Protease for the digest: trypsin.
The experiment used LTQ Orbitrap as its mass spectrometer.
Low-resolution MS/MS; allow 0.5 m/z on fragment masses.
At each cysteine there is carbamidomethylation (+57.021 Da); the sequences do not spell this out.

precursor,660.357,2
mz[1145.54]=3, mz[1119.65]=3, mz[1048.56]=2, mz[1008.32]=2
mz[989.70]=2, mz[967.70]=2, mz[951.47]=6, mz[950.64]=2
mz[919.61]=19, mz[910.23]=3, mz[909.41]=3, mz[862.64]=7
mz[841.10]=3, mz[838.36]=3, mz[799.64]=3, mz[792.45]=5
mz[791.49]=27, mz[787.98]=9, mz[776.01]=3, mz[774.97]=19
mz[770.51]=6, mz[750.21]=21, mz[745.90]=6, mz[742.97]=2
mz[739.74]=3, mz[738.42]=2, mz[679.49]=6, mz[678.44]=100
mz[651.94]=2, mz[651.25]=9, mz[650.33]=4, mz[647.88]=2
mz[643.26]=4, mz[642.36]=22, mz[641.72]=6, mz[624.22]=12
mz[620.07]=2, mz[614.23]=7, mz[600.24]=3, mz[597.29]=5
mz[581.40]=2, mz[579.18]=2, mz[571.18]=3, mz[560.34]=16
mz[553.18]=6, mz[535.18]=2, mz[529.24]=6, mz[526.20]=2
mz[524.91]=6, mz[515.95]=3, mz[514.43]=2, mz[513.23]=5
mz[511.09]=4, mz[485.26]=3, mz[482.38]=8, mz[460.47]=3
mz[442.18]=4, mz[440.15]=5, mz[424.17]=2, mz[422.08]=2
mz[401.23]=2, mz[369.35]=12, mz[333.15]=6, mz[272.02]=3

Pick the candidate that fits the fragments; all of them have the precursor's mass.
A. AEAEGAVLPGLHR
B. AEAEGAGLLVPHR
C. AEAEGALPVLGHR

(C)
Matched b and y ion counts: 16 for A, 13 for B and 21 for C.

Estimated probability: 99%
Identified fragments:
- 369.35: y3
- 401.23: b4
- 440.15: b5-H2O
- 460.47: y9(2+)
- 482.38: y4
- 524.91: y10(2+)
- 529.24: b6
- 560.34: y11(2+)
- 581.40: y5
- 642.36: b7
- 643.26: b7 isotope
- 651.25: precursor-H2O(2+)
- 678.44: y6
- 679.49: y6 isotope
- 791.49: y7
- 792.45: y7 isotope
- 862.64: y8
- 919.61: y9
- 951.47: b10
- 1048.56: y10
- 1119.65: y11
- 1145.54: b12